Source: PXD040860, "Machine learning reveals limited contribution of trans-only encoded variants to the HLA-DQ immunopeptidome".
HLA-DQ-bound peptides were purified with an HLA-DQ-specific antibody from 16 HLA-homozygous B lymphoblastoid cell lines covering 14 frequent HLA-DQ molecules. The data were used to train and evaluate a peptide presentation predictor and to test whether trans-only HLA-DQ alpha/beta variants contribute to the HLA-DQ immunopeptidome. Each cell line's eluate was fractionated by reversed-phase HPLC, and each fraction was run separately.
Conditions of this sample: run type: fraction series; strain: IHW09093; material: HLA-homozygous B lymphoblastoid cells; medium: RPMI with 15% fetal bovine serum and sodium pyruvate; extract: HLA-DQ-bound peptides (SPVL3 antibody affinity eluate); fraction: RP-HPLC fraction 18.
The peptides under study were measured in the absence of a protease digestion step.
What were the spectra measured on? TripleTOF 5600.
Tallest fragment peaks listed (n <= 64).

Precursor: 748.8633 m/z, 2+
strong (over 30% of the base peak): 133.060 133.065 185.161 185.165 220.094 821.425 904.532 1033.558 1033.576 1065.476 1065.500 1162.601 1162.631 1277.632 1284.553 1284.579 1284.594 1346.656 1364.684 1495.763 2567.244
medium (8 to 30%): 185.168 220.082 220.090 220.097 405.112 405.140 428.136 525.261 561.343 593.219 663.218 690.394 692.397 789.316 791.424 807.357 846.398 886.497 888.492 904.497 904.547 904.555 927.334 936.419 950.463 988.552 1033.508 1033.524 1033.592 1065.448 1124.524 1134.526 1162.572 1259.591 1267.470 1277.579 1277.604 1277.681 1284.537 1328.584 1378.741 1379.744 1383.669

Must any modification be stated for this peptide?
No, there is none to report.

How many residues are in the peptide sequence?
It has 13 residues.

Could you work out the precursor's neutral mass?
1495.712 Da, i.e. (m/z − 1.00728) × 2.

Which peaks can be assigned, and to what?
[(133.060, "y1"), (220.094, "y2"), (593.219, "y5"), (807.357, "y7"), (936.419, "y8"), (1284.553, "y11"), (1383.669, "y12"), (561.343, "b5"), (690.394, "b6"), (791.424, "b7"), (904.497, "b8"), (1033.558, "b9"), (1162.601, "b10"), (1277.632, "b11"), (1364.684, "b12"), (789.316, "y7-H2O"), (886.497, "b8-H2O"), (1259.591, "b11-H2O"), (1346.656, "b12-H2O"), (185.165, "a2")]

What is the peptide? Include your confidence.
LVGKYETLEEDSN
Conf.: almost certain